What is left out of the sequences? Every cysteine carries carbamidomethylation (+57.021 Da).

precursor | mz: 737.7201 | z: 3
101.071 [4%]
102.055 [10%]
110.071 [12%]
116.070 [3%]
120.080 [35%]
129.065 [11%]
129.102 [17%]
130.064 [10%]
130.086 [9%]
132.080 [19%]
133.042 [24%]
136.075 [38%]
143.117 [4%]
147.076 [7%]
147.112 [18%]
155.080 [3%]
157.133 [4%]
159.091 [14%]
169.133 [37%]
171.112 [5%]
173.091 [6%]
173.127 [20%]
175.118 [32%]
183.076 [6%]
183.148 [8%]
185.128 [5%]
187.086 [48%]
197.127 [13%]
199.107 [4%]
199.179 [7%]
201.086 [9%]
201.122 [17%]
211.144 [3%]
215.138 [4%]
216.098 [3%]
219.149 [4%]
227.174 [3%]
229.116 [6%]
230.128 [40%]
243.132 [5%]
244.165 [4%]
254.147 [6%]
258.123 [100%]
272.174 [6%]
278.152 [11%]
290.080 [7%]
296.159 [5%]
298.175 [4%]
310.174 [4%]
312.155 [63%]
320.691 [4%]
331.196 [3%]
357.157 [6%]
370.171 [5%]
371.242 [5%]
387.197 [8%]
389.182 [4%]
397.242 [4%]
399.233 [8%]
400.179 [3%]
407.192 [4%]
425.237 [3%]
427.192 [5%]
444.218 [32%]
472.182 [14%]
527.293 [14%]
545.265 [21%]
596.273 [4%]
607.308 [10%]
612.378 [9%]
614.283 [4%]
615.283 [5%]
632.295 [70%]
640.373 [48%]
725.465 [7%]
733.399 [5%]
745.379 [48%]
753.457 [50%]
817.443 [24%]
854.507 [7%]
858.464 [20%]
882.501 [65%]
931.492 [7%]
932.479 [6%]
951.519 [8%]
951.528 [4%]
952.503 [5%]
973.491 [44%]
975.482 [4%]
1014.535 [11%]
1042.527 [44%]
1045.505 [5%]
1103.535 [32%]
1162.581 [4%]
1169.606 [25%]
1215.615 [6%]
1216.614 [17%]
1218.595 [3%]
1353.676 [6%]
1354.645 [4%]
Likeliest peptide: RIEQLIECPVDIISTGPDR
Match confidence: very high, 99%
PTMs: only the fixed ones; Calculated monoisotopic mass: 2210.1365 Da; Mass error: +0.9 ppm; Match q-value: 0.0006; Neutral mass: 2210.138 Da; Residues whose order the peaks leave open: R1-E3, P9-V10, P17-D18
Interpreted peaks: {"y1": 175.118, "y3": 387.197, "y4": 444.218, "y5": 545.265, "y6": 632.295, "y7": 745.379, "y8": 858.464, "y9": 973.491, "y11": 1169.606, "b3": 399.233, "b4": 527.293, "b5": 640.373, "b5²⁺": 320.691, "b6": 753.457, "b7": 882.501, "b8": 1042.527, "b11": 1353.676, "y3-NH3": 370.171, "y4-NH3": 427.192, "y6-H2O": 614.283, "b17-H2O²⁺": 952.503, "a3": 371.242, "a5": 612.378, "a6": 725.465, "a7": 854.507, "a8": 1014.535, "int. PVD": 312.155, "int. CPV": 357.157, "int. PVDI": 425.237, "int. CPVD": 472.182, "Q immonium": 101.071, "E immonium": 102.055, "C(cam) immonium": 133.042}

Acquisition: Proteolysis: trypsin. Spectra were acquired on Q Exactive. Processing: isotope clusters collapsed and converted to charge 1; other peaks left as measured.